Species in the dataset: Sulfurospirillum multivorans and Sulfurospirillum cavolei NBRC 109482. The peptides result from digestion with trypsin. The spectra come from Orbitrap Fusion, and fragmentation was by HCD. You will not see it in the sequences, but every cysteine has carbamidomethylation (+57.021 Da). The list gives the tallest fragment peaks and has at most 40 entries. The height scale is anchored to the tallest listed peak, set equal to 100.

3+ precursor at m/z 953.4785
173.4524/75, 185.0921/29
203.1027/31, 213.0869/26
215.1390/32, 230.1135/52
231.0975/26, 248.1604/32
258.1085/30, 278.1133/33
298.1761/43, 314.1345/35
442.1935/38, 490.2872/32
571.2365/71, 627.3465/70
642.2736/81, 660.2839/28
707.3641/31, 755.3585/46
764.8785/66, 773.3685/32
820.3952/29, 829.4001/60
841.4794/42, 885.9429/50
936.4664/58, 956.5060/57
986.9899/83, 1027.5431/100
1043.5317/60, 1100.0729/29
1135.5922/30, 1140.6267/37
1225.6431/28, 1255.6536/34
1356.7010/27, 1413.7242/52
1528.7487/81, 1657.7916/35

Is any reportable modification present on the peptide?
Yes, this peptide has deamidation on N13.

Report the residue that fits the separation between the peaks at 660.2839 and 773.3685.
A residue mass of 113.0841, that of leucine or isoleucine (L/I), matches the observed gap of 113.0846.

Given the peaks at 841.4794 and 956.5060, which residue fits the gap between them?
The separation is 115.0266, consistent with aspartate (D) at residue mass 115.0269.

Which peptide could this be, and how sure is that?
ETTQEALLTTLEN[+0.9840]GTDIADTIHEITK
P(correct): 0.99

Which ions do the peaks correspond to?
{"a2": 203.1027, "b2-H2O": 213.0869, "internal LT": 215.1390, "internal TQ": 230.1135, "b2": 231.0975, "y2": 248.1604, "internal QE": 258.1085, "b3-H2O": 314.1345, "b4-H2O": 442.1935, "y4": 490.2872, "b5-H2O": 571.2365, "y5": 627.3465, "b6-H2O": 642.2736, "b6": 660.2839, "y13^2+": 707.3641, "b7-H2O": 755.3585, "y14^2+": 764.8785, "b7": 773.3685, "y15-H2O^2+": 820.3952, "y15^2+": 829.4001, "y7": 841.4794, "y16^2+": 885.9429, "y17^2+": 936.4664, "y8": 956.5060, "y18^2+": 986.9899, "y9": 1027.5431, "y19^2+": 1043.5317, "y20^2+": 1100.0729, "y21^2+": 1135.5922, "y10": 1140.6267, "y11": 1255.6536, "y12": 1356.7010, "y13": 1413.7242, "y14": 1528.7487, "y15": 1657.7916}

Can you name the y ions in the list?
y2, y4, y5, y7, y8, y9, y10, y11, y12, y13, y14, y15, y16, y17, y18, y19, y20 and y21.

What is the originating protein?
Uncharacterized protein (SMUL_3239, A0AA86AP31, Sulfurospirillum multivorans), residues 158 to 183.

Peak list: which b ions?
b2, b6 and b7.

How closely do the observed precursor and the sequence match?
m/z calculated: 953.4766. Resulting error: +2.0 ppm.